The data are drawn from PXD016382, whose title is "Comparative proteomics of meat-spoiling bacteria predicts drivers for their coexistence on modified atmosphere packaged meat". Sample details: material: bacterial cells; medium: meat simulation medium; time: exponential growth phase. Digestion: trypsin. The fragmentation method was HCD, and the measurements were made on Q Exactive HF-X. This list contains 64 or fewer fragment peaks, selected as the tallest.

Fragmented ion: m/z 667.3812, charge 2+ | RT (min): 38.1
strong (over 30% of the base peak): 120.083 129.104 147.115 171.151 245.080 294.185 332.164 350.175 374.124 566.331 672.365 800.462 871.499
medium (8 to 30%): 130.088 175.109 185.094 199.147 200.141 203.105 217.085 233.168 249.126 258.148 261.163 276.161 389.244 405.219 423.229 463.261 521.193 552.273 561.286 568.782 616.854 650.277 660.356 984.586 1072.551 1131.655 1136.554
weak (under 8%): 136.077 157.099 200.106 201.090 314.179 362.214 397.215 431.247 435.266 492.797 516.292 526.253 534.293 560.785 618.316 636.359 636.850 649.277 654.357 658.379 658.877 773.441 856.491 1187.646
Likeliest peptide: TTFLAKPGEIEK (almost certain)
Precursor error: +14.2 ppm
Matched intensity: 59%
Bond coverage: 9 of 11
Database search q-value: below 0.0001
Residues the ladder does not order: P7-E9
Peak assignments: 672.365 [y6+] | 147.115 [y1+] | 332.164 [b3-H2O+] | 129.104 [y1-H2O+] | 120.083 [Imm-F] | 871.499 [y8+] | 566.331 [y10++] | 350.175 [b3+] | 800.462 [y7+] | 130.088 [y1-NH3+] | 203.105 [b2+] | 984.586 [y9+] | 175.109 [a2+] | 1131.655 [y10+] | 185.094 [b2-H2O+] | 463.261 [b4+] | 258.148 [y2-H2O+] | 276.161 [y2+] | 233.168 [FL-CO internal] | 200.141 [AK internal] | 616.854 [y11++] | 261.163 [FL internal] | 249.126 [TF internal] | 389.244 [y3+] | 516.292 [b5-H2O+] | 534.293 [b5+] | 654.357 [y6-H2O+] | 492.797 [y9++] | 658.877 [prec-H2O++ isotope] | 526.253 [PGEIE internal] | 658.379 [prec-H2O++] | 435.266 [a4+] | 397.215 [PGEI internal] | 1187.646 [b11+] | 362.214 [TFL internal]
Probably co-isolated: VVDTM(+15.99)ITQHFK/2 at m/z 667.85, with 199.147 [b2+] | 294.185 [y2+] | 431.247 [y3+] | 660.356 [y5+] | 773.441 [y6+] | 1136.554 [y9+]